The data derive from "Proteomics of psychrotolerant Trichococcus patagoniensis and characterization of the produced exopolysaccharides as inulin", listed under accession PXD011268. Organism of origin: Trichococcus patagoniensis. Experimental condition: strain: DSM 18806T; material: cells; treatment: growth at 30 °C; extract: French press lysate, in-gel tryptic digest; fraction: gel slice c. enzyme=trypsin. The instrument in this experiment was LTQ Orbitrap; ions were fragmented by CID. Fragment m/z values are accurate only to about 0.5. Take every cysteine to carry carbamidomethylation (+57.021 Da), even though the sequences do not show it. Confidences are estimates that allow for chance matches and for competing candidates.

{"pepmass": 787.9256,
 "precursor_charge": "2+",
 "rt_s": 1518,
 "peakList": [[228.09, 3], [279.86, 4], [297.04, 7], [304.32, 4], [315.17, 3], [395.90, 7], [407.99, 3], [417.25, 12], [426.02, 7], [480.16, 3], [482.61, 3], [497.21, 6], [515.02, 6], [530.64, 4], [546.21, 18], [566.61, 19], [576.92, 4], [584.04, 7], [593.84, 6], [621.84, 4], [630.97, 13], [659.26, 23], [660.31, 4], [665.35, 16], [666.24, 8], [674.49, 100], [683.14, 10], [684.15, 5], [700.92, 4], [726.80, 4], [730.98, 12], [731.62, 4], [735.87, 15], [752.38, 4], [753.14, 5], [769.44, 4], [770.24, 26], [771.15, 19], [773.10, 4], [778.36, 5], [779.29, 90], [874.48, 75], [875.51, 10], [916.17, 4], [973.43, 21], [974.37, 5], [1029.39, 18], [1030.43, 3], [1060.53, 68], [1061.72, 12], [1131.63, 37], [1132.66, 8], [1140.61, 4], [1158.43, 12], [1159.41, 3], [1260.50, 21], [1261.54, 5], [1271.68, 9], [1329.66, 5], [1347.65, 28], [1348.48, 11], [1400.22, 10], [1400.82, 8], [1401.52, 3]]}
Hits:
1. NLSEASVSKIEIER | 99%
Modified residues: none; Chemical formula: C66H115N19O25; Mass error: +3.5 ppm; Explained intensity: 74%; Bond coverage: 12 of 13; Protein: Small ribosomal subunit protein uS3 (rpsC, A0A2T5IP89)
Ions assigned:
- b2, 228.09
- b3-H2O, 297.04
- y2, 304.32
- b3, 315.17
- y3, 417.25
- b4-H2O, 426.02
- b5-H2O, 497.21
- y9²⁺, 530.64
- y4, 546.21
- y10²⁺, 566.61
- y11²⁺, 630.97
- y5, 659.26
- y5 iso1, 660.31
- y12-H2O²⁺, 665.35
- y12²⁺, 674.49
- b7-H2O, 683.14
- y13²⁺, 730.98
- y6-H2O, 769.44
- b8-H2O or y6-NH3, 770.24
- y7, 874.48
- y7 iso1, 875.51
- y8, 973.43
- y8 iso1, 974.37
- b10, 1029.39
- b10 iso1, 1030.43
- y9, 1060.53
- y9 iso1, 1061.72
- y10, 1131.63
- y10 iso1, 1132.66
- b11-H2O, 1140.61
- b11, 1158.43
- b11 iso1, 1159.41
- y11, 1260.50
- y11 iso1, 1261.54
- b12, 1271.68
- y12-H2O, 1329.66
- y12, 1347.65
- y12 iso1, 1348.48
- b13, 1400.82